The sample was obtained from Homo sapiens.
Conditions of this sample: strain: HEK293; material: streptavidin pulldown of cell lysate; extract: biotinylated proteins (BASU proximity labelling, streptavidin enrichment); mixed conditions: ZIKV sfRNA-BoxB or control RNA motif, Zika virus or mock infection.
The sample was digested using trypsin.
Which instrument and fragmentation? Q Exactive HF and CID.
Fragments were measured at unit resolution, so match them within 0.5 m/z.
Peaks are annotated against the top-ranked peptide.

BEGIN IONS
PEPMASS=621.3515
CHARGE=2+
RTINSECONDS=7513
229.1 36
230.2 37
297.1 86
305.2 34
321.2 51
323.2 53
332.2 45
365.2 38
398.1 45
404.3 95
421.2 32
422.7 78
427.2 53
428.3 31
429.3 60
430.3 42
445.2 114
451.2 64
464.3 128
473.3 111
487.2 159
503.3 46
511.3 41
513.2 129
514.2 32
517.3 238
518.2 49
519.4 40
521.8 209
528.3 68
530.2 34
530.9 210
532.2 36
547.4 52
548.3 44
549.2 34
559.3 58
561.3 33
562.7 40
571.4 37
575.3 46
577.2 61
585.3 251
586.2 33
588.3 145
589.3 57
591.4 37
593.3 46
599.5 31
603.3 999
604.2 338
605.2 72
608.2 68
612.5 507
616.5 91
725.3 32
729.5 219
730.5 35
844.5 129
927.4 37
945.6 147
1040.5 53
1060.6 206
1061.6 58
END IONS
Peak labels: y2 at 297.1 | y3 at 398.1 | y4 at 513.2 | y6 at 725.3 | b1 at 404.3 | b2 at 517.3 | b3 at 616.5 | b4 at 729.5 | b5 at 844.5 | b6 at 945.6 | b7 at 1060.6 | y5-H2O at 608.2 | a3 at 588.3 | precursor-H2O²⁺ at 612.5 | y4 iso1 at 514.2 | b2 iso1 at 518.2 | b4 iso1 at 730.5 | b7 iso1 at 1061.6
Proposed peptides:
#1 (+304.21)-VLVLDTDY (99%)
Calculated monoisotopic mass: 1240.6876 Da | Mass error: +0.7 ppm | Explained intensity: 35% | Bond coverage: 7 of 7 | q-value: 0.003 | From protein: Beta-lactoglobulin (LGB, P02754) | Peptide ends: one end was not made by the enzyme